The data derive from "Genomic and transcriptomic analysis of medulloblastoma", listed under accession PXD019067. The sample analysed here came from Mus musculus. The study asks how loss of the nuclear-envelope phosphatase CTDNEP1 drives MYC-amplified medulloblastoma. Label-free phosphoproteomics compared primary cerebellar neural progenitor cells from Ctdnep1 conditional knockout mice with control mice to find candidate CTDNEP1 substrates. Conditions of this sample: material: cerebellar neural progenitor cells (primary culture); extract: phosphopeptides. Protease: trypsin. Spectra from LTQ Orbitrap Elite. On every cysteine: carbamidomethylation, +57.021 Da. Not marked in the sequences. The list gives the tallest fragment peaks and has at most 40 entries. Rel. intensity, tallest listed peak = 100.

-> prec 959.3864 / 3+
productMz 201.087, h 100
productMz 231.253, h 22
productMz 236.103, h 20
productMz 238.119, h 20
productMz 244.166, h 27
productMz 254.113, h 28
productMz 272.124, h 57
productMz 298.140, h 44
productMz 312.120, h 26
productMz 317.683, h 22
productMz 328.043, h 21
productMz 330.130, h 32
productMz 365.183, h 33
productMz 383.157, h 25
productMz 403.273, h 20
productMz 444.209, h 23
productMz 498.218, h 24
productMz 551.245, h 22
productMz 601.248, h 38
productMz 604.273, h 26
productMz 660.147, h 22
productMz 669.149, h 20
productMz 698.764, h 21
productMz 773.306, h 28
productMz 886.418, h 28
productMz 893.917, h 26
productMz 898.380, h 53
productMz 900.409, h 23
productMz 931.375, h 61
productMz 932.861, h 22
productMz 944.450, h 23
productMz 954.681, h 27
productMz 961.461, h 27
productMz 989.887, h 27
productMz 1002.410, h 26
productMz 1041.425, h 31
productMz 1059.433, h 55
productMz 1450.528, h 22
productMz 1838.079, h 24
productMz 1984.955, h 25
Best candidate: EAAEAEPAEPSS[Phospho]PAAEAEGASASSTSS[Phospho]PK
How sure: 55%
Other possibilities: EAAEAEPAEPS[Phospho]SPAAEAEGASASSTSS[Phospho]PK (prob. 10%); EAAEAEPAEPSS[Phospho]PAAEAEGASASSTS[Phospho]SPK (prob. 10%); something else (prob. 25%)
Marked peaks under the best match: 201.087 = b2, 244.166 = y2, 254.113 = b3-H2O, 272.124 = b3, 298.140 = AEP internal, 312.120 = EAE-H2O internal, 330.130 = EAE internal, 383.157 = b4-H2O, 601.248 = b6, 773.306 = y7, 898.380 = b9, 931.375 = y9, 961.461 = y11-H3PO4, 989.887 = y20++, 1002.410 = y10, 1041.425 = y11-H2O, 1059.433 = y11